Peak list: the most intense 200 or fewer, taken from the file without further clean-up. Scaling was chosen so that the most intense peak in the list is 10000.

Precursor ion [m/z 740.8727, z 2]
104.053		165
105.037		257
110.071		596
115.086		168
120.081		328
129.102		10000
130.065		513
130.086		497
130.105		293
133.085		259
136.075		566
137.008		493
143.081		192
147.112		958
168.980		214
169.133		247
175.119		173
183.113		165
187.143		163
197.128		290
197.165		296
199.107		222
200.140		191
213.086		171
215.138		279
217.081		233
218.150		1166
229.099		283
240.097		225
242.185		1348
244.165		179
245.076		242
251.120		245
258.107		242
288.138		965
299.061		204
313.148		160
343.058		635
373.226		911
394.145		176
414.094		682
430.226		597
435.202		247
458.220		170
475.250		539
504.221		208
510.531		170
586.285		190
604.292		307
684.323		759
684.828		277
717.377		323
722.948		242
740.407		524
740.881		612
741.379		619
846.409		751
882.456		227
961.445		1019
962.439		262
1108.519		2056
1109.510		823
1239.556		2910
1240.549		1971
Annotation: [(147.112, "y1"), (218.150, "y2"), (475.250, "y4"), (604.292, "y5"), (717.377, "y6"), (846.409, "y7"), (961.445, "y8"), (1108.519, "y9"), (1239.556, "y10"), (684.323, "y11++"), (242.185, "b2"), (373.226, "b3"), (129.102, "y1-H2O"), (130.086, "y1-NH3"), (200.140, "y2-H2O"), (458.220, "y4-NH3"), (586.285, "y5-H2O"), (430.226, "b7-H2O++"), (217.081, "internal DE-CO"), (240.097, "internal EQ-H2O"), (245.076, "internal DE"), (258.107, "internal EQ"), (394.145, "internal MFD"), (104.053, "immonium M"), (120.081, "immonium F"), (130.105, "y1-H2O iso1"), (684.828, "y11++ iso1"), (1240.549, "y10 iso1")]
Rank 1: IKMFDELEQEAK
Certainty: 0.99
Modifications: none
Elemental formula: C65H105N15O22S
Calculated monoisotopic mass: 1479.7279 Da
Share of listed intensity explained: 70%
Bond coverage: 10 of 11
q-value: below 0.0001
Residues whose order the peaks leave open: Q9-E10

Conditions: The study covers Macaca mulatta and Rattus norvegicus. Recorded for this sample: material: dorsolateral prefrontal cortex; time: 28.6 years of age; age group: aged; extract: heat-stable fraction, total lysate (unenriched). Proteolysis was carried out with trypsin. Instrument: Q Exactive.